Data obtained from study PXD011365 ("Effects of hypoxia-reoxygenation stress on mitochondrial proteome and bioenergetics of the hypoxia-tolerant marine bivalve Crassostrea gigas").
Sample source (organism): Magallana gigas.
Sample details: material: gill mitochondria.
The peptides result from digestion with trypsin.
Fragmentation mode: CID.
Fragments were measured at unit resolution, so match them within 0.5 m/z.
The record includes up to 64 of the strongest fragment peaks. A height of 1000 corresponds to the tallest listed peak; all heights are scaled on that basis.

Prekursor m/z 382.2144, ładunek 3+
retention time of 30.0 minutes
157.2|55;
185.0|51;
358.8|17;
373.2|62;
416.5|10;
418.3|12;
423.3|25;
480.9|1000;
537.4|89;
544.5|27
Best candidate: ALDEGLKSVRG
Est. probability: 99%
Monoisotopic mass: 1143.6248 Da | Bonds covered: 4 of 10 | Stretches of unproven order: E4-K7, S8-G11
Assignments: 157.2: a_2; 185.0: b_2; 418.3: y_4; 423.3: y_8^2; 480.9: y_9^2; 537.4: y_10^2